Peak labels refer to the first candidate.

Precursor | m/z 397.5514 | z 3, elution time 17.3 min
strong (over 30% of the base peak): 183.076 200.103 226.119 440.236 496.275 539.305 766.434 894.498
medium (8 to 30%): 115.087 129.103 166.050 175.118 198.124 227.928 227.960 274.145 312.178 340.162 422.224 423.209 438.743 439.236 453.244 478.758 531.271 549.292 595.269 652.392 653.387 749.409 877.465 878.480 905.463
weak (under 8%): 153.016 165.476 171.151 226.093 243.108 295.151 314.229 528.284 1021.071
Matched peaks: y1 (175.118) | b2-NH3 (183.076) | internal QP-CO (198.124) | b2 (200.103) | internal QP (226.119) | internal QN (243.108) | y2-NH3 (295.151) | y2 (312.178) | internal PQN (340.162) | y3-H2O (422.224) | y3-NH3 (423.209) | y7-NH3²⁺ (439.236) | y3 (440.236) | internal PQNL (453.244) | y8²⁺ (496.275) | y4 (539.305) | y5 (652.392) | y6-NH3 (749.409) | y6 (766.434) | y7-NH3 (877.465) | y7 (894.498)
Plausible peptides:
  AQPQNLVQHR (confidence 99%)
Modified residues: none; Chemical formula: C50H83N19O15; Matched intensity: 70%; Stretches of unproven order: A1-Q2

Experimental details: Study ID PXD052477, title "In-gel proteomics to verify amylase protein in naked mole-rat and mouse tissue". Organisms in this study: Mus musculus and Heterocephalus glaber. The study asks how naked mole-rat hearts handle glycogen under anoxia and whether amylase protein is present in naked mole-rat and mouse organs. Heart, liver and brain homogenates from both species were separated by SDS-PAGE, and bands in the expected amylase size ranges were excised and analysed by proteomics to verify amylase. The sample was digested using trypsin. The peptide ions were fragmented by HCD; the mass spectrometer was Orbitrap Exploris 480.